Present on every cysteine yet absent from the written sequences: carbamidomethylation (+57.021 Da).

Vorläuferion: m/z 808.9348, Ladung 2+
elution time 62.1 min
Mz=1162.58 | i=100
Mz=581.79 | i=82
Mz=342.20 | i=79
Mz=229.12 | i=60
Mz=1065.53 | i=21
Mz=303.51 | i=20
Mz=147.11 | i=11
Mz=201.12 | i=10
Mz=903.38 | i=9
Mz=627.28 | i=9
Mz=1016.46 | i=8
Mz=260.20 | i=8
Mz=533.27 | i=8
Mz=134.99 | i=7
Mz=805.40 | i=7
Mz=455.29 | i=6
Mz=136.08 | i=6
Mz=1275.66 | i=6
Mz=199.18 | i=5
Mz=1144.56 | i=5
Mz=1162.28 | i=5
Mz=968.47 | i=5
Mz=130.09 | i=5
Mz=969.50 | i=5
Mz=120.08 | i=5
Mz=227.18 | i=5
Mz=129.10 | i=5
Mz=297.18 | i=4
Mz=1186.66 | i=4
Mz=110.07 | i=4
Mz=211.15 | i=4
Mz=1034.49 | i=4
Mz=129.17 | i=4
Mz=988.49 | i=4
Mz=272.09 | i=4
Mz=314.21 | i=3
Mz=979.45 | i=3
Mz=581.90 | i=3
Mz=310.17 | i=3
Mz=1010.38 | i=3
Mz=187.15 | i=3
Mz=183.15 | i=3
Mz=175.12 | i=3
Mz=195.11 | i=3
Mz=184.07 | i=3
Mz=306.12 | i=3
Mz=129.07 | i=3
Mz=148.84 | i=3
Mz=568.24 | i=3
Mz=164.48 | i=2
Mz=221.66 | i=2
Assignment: DLILPPYGPDFELK
Conf.: 0.99
Calculated monoisotopic mass: 1615.8498 Da
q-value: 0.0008
Protein: Peptide ABC transporter substrate-binding protein (KB449_21935, A0ABT6TL90)
Precursor neutral mass: 1615.855 Da
Annotated peaks: 1162.58 = y(10); 581.79 = y(10) 2+; 342.20 = b(3); 229.12 = b(2); 1065.53 = y(9); 147.11 = y(1); 201.12 = a(2); 627.28 = int. PPYGPD; 260.20 = y(2); 533.27 = y(9) 2+; 805.40 = y(7); 455.29 = b(4); 136.08 = Imm-Y; 1275.66 = y(11); 199.18 = int. LI-CO; 1144.56 = y(10)-H2O; 968.47 = y(8); 130.09 = y(1)-NH3; 120.08 = Imm-F; 227.18 = int. LI; 129.10 = y(1)-H2O; 211.15 = int. LP; 314.21 = a(3); 183.15 = int. LP-CO; 195.11 = int. PP

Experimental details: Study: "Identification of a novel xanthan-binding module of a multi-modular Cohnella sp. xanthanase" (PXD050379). The sample comes from Cohnella sp. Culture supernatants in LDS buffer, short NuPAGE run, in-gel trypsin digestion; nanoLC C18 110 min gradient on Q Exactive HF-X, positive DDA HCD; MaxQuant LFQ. Experimental condition: strain: 56 VKM B-36720; genome: JAZDQE000000000; material: culture supernatant (secretome); extract: in-gel tryptic digest. Digestion was done with trypsin. Fragmentation was carried out by HCD.